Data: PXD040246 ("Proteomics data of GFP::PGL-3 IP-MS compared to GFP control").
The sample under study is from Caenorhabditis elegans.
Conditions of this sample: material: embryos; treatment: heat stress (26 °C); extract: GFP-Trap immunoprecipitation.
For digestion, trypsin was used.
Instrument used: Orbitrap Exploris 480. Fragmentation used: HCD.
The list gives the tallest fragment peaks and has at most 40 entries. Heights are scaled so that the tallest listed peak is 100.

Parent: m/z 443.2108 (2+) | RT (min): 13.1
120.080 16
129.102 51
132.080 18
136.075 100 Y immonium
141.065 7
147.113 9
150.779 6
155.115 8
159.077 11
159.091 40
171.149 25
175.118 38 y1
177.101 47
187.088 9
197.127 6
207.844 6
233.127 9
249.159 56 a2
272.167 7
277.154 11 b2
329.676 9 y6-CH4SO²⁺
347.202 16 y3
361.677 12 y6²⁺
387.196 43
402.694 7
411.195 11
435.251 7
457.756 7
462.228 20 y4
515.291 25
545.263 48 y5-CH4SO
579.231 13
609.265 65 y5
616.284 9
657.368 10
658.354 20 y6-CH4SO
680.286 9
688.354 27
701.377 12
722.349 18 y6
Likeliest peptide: YLM[Oxidation]DATR - 99%
Molecular formula: C37H60N10O13S | Calculated mass: 884.4062 Da | Mass error: +1.0 ppm | Intensity explained: 48% | Backbone bonds with an ion: 5 of 6 | Source protein: Probable NADH dehydrogenase [ubiquinone] 1 alpha subcomplex subunit 12 (ndua-12, Q9N2W7) | Precursor neutral mass: 884.407 Da | Stretches of unproven order: A5-T6